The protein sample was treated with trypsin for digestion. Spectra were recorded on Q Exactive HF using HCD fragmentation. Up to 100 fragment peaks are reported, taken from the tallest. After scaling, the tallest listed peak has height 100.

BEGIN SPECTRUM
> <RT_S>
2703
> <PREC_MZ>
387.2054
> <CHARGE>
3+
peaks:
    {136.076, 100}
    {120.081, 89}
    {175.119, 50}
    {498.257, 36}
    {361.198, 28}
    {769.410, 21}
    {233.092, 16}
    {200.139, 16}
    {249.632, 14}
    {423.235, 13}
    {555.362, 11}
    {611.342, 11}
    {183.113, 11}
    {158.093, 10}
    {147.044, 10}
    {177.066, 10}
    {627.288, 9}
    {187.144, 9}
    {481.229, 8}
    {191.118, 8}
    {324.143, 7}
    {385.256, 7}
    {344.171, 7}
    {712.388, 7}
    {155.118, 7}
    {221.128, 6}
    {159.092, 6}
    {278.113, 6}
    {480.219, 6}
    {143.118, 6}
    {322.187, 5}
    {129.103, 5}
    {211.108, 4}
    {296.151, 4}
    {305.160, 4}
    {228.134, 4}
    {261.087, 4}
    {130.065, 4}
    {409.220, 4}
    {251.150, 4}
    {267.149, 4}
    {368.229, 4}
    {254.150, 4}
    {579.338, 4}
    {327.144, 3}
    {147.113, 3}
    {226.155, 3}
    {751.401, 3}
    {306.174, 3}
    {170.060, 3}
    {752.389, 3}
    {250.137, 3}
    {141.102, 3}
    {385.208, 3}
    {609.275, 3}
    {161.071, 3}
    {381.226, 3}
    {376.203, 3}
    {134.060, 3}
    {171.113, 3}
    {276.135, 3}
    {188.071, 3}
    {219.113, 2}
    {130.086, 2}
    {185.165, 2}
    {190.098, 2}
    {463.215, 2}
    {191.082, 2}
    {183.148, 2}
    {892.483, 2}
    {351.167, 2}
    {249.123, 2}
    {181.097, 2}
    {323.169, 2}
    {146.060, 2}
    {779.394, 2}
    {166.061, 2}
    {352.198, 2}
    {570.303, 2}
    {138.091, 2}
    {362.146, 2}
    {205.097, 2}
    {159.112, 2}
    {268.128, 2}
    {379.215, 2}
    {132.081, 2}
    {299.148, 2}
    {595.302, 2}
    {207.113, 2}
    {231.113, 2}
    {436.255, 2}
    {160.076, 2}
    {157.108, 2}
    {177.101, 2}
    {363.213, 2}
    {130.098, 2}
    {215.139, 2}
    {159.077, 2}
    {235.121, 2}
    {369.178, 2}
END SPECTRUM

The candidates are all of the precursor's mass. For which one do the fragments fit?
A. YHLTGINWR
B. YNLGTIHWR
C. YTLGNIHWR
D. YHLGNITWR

Option B.

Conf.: 99%
Interpreted peaks:
136.076: immonium Y
175.119: y1
498.257: y3
361.198: y2
769.410: y6
200.139: internal-NL-28
249.632: y3(2+)
611.342: y4
158.093: y1-17
187.144: internal-TI-28
481.229: y3-17
324.143: internal-HW
344.171: y2-17
712.388: y5
159.092: immonium W
278.113: b2
143.118: internal-LG-28
296.151: internal-HW-28
228.134: internal-NL
261.087: b2-17
409.220: internal-GTIH
251.150: internal-IH
751.401: y6-18
306.174: y4(2+)
752.389: y6-17
385.208: y6(2+)
376.203: y6-18(2+)
171.113: internal-LG
352.198: internal-TIH
157.108: y1-18
215.139: internal-TI
159.077: internal-GT